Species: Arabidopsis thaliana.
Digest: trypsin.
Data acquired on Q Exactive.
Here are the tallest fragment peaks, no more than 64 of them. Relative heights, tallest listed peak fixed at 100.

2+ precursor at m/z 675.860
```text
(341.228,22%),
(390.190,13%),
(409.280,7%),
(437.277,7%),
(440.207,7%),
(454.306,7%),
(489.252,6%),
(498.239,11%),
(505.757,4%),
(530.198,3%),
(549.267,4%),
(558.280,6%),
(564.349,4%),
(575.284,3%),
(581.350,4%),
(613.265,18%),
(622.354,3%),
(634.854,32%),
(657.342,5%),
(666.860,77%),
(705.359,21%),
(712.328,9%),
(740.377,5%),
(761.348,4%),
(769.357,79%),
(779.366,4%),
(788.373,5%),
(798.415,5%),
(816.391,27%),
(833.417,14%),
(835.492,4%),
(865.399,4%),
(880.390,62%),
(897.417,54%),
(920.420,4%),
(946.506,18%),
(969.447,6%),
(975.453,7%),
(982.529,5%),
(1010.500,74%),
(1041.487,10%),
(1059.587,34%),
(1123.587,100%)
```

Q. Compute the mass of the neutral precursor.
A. From (m/z − 1.00728) × 2 we get 1349.705 Da.

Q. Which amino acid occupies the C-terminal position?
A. It is lysine (K).

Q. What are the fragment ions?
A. {"498.239": "y4", "613.265": "y5 +D", "712.328": "y6 +V", "769.357": "y7 +G", "897.417": "y8 +Q", "1010.500": "y9 +I", "505.757": "y9^2", "1123.587": "y10 +L", "454.306": "b4", "549.267": "y5-64", "705.359": "y7-64", "833.417": "y8-64", "880.390": "y8-17", "440.207": "y8-18^2", "946.506": "y9-64", "1059.587": "y10-64", "437.277": "b4-17", "564.349": "b5-18", "622.354": "b6-17", "666.860": "precursor-18^2"}

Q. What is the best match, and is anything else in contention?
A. {"QVLIQGVDM[Oxidation]FGK": "99%"}

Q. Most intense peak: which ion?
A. m/z 1123.587 = y10; the last 10 residues (LIQGVDMFGK), charge 1+.

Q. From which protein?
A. Nudix hydrolase 14, chloroplastic (NUDT14, Q9SZ63), residues 102 to 113; the same sequence is also encoded elsewhere (other genes: 3).

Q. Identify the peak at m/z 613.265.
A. Peak m/z 613.265 -> y5: the last 5 residues (DMFGK), charge 1+.

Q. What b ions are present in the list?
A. b4.